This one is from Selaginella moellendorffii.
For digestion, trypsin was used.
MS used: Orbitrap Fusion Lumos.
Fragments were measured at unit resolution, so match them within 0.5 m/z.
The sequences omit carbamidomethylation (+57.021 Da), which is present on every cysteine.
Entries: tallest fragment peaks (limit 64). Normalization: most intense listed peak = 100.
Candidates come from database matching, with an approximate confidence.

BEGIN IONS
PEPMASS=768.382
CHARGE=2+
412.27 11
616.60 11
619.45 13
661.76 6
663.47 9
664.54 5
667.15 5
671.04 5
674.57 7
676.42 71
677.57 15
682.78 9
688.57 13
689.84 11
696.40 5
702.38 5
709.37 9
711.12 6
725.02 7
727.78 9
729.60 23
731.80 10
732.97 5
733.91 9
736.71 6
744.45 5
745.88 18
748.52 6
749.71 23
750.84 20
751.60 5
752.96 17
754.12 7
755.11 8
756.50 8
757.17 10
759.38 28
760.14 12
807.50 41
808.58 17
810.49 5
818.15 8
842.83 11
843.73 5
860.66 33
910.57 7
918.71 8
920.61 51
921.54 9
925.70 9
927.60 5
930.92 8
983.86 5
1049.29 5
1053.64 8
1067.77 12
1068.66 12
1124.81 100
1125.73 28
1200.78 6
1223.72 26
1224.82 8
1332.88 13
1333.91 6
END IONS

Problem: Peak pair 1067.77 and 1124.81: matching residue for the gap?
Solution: The separation is 57.04, consistent with glycine (G) at residue mass 57.02.

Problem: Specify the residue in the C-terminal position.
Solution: Lysine [K].

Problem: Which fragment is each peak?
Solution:
y6: 619.45
y7 +G: 676.42
y8 +M: 807.50
y9 +I: 920.61
y10 +F: 1067.77
y11 +G: 1124.81
y12 +V: 1223.72
b7: 616.60
b8 +I: 729.60
b9 +M: 860.66
b14: 1332.88
b13-17: 1200.78
parent-18^2+: 759.38
y7 iso1: 677.57
y8 iso1: 808.58
y9 iso1: 921.54
y11 iso1: 1125.73
y12 iso1: 1224.82

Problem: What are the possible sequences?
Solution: AIGAVGFIMGNDADGK
Estimated confidence: firm

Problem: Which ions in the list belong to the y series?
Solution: y6, y7, y8, y9, y10, y11 and y12.

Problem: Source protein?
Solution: Uncharacterized protein AIR3L5b-2 (AIR3L5b-2, D8SHW7), residues 423 to 438 (not unique: other genes encoding it, 1).

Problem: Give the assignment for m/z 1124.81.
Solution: m/z 1124.81 is due to y11, that is, the last 11 residues (GFIMGNDADGK), charge 1+.